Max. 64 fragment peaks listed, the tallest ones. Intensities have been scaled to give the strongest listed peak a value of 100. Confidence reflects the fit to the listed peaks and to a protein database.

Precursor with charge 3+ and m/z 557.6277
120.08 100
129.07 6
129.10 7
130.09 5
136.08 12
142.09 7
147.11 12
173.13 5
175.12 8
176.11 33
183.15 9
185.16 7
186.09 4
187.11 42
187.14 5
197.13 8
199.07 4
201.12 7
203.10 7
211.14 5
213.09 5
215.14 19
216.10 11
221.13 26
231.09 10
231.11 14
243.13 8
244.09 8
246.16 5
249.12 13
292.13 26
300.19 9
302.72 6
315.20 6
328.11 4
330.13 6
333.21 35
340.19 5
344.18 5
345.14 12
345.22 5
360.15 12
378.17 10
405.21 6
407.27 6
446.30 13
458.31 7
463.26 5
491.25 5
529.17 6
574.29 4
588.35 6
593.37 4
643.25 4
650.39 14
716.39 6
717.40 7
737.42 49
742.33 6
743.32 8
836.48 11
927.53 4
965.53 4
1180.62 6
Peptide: FTEITNEVSGFIK[Carboxymethyl]K, fair, 75%
Peak annotations: 147.11 (y1) | 333.21 (y2) | 446.30 (y3) | 593.37 (y4) | 650.39 (y5) | 737.42 (y6) | 836.48 (y7) | 965.53 (y8) | 1180.62 (y10) | 249.12 (b2) | 378.17 (b3) | 491.25 (b4) | 129.10 (y1-H2O) | 130.09 (y1-NH3) | 315.20 (y2-H2O) | 215.14 (y3-NH3²⁺) | 231.11 (b2-H2O) | 360.15 (b3-H2O) | 574.29 (b5-H2O) | 221.13 (a2) | 463.26 (a4) | 187.11 (int VS) | 216.10 (int TN) | 243.13 (int EI) | 244.09 (int NE) | 292.13 (int SGF) | 300.19 (int IK[Carboxymethyl]) | 344.18 (int TEI) | 345.14 (int TNE) | 405.21 (int SGFI) | 120.08 (immonium F)

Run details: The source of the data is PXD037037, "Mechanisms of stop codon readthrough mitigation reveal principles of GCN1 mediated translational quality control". The study's record names Caenorhabditis elegans and Homo sapiens. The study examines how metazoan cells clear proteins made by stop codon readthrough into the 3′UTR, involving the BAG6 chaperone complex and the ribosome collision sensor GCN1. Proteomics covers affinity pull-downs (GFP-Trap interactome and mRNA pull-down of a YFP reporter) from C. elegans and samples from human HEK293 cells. Protease for the digest: trypsin. Instrument = Q Exactive HF; fragmentation = HCD.